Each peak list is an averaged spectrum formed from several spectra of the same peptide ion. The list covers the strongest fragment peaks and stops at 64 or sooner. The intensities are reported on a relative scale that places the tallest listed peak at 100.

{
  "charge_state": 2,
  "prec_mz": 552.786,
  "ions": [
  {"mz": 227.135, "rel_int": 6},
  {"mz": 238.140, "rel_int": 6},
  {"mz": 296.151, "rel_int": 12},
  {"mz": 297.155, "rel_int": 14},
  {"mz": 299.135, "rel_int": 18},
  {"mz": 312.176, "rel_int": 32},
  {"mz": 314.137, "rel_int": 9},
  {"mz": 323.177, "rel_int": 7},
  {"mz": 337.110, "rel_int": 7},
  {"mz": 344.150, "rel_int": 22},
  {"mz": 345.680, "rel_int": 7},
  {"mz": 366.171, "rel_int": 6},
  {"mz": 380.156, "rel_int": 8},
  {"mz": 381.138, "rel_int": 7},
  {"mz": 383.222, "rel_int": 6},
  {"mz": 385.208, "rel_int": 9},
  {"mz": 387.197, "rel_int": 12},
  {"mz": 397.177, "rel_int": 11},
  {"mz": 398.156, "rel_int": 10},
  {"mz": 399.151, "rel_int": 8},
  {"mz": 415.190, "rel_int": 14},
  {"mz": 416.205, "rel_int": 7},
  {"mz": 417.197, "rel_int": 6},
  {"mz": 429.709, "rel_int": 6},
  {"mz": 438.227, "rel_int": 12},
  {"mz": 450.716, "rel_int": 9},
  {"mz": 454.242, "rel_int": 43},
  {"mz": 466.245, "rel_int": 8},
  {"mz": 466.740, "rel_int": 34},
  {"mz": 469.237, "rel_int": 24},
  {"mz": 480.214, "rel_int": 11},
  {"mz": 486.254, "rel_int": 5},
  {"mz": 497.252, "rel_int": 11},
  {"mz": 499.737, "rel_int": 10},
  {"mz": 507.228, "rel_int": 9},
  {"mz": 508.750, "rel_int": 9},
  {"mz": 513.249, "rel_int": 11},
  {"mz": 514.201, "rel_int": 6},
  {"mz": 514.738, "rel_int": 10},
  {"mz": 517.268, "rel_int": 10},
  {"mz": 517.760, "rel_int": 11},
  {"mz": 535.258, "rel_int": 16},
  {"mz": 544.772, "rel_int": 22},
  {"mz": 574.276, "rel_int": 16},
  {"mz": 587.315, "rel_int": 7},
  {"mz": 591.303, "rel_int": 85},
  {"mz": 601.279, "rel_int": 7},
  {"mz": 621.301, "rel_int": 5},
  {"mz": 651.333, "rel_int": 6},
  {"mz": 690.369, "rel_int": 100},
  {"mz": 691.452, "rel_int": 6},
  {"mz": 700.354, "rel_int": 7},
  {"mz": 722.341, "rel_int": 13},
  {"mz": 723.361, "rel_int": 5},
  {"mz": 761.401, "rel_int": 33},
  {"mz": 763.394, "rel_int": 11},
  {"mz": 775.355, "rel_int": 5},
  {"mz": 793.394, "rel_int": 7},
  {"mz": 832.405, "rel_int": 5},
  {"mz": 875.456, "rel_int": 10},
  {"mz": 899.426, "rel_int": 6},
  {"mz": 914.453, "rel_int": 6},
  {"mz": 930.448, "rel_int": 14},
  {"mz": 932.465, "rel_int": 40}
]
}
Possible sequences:
1) ATGNAVHAAHR: very high
PTMs: none | Calculated monoisotopic mass: 1103.5584 Da | Bonds covered: 10 of 10
Fragment annotation: 296.151 y5²⁺, 312.176 y2, 344.150 b4, 345.680 y6²⁺, 366.171 y3-NH3, 383.222 y3, 387.197 a5, 397.177 b5-H2O, 398.156 b5-NH3, 415.190 b5, 417.197 internal HAAH, 429.709 y8-NH3²⁺, 438.227 y8²⁺, 454.242 y4, 466.740 y9²⁺, 497.252 b6-NH3, 508.750 y10-NH3²⁺, 517.268 y10²⁺, 574.276 y5-NH3, 591.303 y5, 651.333 b7, 690.369 y6, 722.341 b8, 761.401 y7, 775.355 b9-H2O, 793.394 b9, 875.456 y8, 930.448 b10, 932.465 y9

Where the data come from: The biological material was derived from Zea mays. How were the ions fragmented? By CID.